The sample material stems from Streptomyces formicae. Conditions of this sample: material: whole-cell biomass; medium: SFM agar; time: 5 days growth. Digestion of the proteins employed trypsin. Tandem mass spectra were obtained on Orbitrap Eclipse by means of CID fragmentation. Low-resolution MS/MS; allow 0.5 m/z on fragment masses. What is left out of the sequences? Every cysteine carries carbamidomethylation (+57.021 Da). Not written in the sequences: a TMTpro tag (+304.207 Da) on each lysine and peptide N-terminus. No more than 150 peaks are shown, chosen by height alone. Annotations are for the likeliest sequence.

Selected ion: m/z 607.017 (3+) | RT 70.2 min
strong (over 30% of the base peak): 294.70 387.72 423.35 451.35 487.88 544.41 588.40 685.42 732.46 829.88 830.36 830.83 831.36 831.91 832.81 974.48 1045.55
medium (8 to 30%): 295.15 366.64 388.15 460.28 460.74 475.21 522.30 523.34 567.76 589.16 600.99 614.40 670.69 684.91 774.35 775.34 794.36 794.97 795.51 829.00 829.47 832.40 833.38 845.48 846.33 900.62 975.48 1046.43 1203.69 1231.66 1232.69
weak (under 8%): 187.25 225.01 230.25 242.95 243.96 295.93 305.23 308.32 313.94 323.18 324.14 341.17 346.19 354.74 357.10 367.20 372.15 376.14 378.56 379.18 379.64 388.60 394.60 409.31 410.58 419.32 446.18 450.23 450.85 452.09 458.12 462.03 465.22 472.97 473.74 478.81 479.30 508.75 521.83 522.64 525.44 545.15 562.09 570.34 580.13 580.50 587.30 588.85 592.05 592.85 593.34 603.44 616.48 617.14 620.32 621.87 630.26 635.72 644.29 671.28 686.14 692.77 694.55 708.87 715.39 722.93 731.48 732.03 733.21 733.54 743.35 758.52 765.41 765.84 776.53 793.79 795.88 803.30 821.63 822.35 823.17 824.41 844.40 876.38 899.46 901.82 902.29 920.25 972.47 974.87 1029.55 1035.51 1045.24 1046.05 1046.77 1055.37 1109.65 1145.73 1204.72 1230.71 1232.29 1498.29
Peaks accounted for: y1 at 451.35; y2 at 588.40; y2++ at 294.70; y3 at 774.35; y3++ at 387.72; y5 at 974.48; y6++ at 544.41; b1 at 376.14; b2 at 475.21; b3 at 603.44; b4 at 732.46; b5++ at 423.35; b7 at 1045.55; b7++ at 523.34; b8 at 1231.66; b9++ at 684.91; y2-H2O at 570.34; b4-NH3 at 715.39; y5++ or b6++ at 487.88; y4 or b5 at 845.48; precursor-H2O+++ at 600.99; y3 isotope at 775.34
Peptide matches:
1) AVQELEAWHK	very strong
Molecular formula: C71[13C]14H133N17[15N]4O22; Monoisotopic mass: 1818.0285 Da; Intensity explained: 41%; Neutral mass: 1818.029 Da